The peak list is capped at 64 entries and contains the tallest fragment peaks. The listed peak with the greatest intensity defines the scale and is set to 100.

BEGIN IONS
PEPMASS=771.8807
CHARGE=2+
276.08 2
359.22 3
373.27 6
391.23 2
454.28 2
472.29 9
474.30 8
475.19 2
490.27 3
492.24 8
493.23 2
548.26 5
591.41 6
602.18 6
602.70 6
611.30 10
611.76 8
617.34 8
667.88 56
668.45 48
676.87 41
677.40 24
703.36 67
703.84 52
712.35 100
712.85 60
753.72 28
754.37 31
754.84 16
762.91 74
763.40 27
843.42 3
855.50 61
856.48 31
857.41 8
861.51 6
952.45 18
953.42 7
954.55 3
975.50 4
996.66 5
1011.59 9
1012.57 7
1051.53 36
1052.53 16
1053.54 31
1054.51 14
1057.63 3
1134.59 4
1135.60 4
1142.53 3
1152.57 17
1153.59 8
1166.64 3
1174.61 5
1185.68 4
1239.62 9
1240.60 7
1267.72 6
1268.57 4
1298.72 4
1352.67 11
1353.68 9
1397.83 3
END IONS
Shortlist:
#1 GTLEGHNGWVTSLAT, probability 0.99
PTMs: none
Precursor mass error: -0.4 ppm
Intensity explained: 36%
Cleavages seen: 7 of 14
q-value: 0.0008
From protein: Small ribosomal subunit protein RACK1 (ASC1, P38011)
Protein positions: 11-25
Matched peaks:
  391.23 y4
  492.24 y5
  591.41 y6
  1142.53 y11
  952.45 b9
  1051.53 b10
  1152.57 b11
  1239.62 b12
  1352.67 b13
  676.87 b13^2+
  712.35 b14^2+
  474.30 y5-H2O
  1134.59 b11-H2O
  762.91 parent-H2O^2+
  475.19 y5-H2O M+1
  493.23 y5 M+1
  953.42 b9 M+1
  1052.53 b10 M+1
  1153.59 b11 M+1
  1240.60 b12 M+1
  1353.68 b13 M+1

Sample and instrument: Taxonomy: Saccharomyces cerevisiae. Conditions of this sample: material: Rad3-protein A immunoprecipitate (TFIIH) from whole-cell extract; medium: CSM minus leucine; extract: IgG pull-down, TEV elution, trypsin digest. Proteolytic enzyme: trypsin. Data were collected on Orbitrap Eclipse. Expect fragment mass errors of up to 0.5 m/z.